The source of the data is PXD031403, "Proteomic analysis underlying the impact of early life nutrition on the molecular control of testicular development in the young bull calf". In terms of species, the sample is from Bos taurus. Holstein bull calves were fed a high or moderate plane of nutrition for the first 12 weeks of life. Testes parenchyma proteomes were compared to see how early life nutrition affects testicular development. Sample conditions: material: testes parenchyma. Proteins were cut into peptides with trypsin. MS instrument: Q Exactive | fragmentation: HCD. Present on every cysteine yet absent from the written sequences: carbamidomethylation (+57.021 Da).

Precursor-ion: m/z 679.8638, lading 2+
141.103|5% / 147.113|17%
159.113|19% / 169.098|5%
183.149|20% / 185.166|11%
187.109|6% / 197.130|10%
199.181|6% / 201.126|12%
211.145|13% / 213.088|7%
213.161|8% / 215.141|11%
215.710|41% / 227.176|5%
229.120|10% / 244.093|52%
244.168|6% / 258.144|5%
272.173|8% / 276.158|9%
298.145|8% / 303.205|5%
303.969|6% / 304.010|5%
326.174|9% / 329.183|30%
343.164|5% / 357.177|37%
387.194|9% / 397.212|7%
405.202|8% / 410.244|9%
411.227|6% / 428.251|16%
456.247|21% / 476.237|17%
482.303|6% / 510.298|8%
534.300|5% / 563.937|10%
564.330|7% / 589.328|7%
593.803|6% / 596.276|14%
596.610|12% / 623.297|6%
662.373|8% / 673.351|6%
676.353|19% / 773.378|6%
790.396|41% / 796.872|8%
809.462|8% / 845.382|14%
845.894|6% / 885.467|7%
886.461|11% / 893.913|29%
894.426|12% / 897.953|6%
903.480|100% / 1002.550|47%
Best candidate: GADLVLNSLAEEK, probability 0.99
PTMs: none; Intensity explained: 55%; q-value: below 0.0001; Source protein: Fatty acid synthase (FASN, Q71SP7); Residues: 1742-1754; Species: Bos taurus; Measured neutral mass: 1357.713 Da; Order not shown by the fragments: G1-D3
Explained peaks: y8 903.480 | b3 244.093 | y9 1002.550 | y7 790.396 | b4 357.177 | a4 329.183 | b5 456.247 | y6 676.353 | y4 476.237 | y1 147.113 | a5 428.251 | int. SL 201.126 | y8-NH3 886.461 | int. LV-CO 185.166 | int. DL 229.120 | y2 276.158 | y3 405.202 | int. LV 213.161 | y5 589.328 | y8-H2O 885.467 | y7-NH3 773.378 | y2-H2O 258.144